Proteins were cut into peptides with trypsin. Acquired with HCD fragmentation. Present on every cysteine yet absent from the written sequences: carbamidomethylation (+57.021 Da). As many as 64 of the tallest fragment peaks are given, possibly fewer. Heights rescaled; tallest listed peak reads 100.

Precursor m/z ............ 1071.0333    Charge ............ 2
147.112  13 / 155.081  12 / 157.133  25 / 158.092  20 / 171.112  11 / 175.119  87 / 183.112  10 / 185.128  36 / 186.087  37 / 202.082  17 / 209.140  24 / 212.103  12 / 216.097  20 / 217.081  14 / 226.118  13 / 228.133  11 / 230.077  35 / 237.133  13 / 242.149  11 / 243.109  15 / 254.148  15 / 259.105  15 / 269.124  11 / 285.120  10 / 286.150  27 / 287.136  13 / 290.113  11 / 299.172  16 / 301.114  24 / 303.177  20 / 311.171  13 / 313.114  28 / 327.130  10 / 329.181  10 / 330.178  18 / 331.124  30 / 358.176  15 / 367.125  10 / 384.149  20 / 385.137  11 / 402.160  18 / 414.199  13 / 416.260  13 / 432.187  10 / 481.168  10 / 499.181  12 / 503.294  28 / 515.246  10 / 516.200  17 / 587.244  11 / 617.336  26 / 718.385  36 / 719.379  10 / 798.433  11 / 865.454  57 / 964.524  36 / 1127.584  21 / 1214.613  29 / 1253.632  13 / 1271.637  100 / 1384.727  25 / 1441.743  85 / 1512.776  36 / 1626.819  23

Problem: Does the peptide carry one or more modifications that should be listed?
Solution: No, nothing to report.

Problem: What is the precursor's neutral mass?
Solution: By the relation M = (m/z − 1.00728) × 2, M is 2140.052 Da.

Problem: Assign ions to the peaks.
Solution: y1 +R (175.119) | y2 +Q (303.177) | y3 +I (416.260) | y4 +S (503.294) | y5 +N (617.336) | y6 +T (718.385) | y7 +F (865.454) | y8 +V (964.524) | y9 +Y (1127.584) | y10 +S (1214.613) | y11 +G (1271.637) | y12 +L (1384.727) | y13 +G (1441.743) | y14 +A (1512.776) | y15 +N (1626.819) | b2 +IA (185.128) | b3 +N (299.172) | b4 +D (414.199) | b5 +T (515.246) | y1-NH3 (158.092) | y2-NH3 (286.150) | y11-H2O (1253.632) | a2 (157.133) | internal GL (171.112) | internal AN (186.087) | internal NS (202.082) | internal TN (216.097) | internal DT (217.081) | internal GLG (228.133) | internal ND (230.077) | internal IQ (242.149) | internal NAG (243.109) | internal TNA-H2O (269.124) | internal TNA (287.136) | internal AND (301.114) | internal SIQ-H2O (311.171) | internal NDT-H2O (313.114) | internal SIQ (329.181) | internal NDT (331.124) | internal ANDT (402.160)

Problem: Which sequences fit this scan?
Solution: IANDTNAGLGSYVFTNSIQR
Confidence: confident

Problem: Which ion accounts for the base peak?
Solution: At m/z 1271.637 the ion is y11, which denotes the last 11 residues (GSYVFTNSIQR), charge 1+.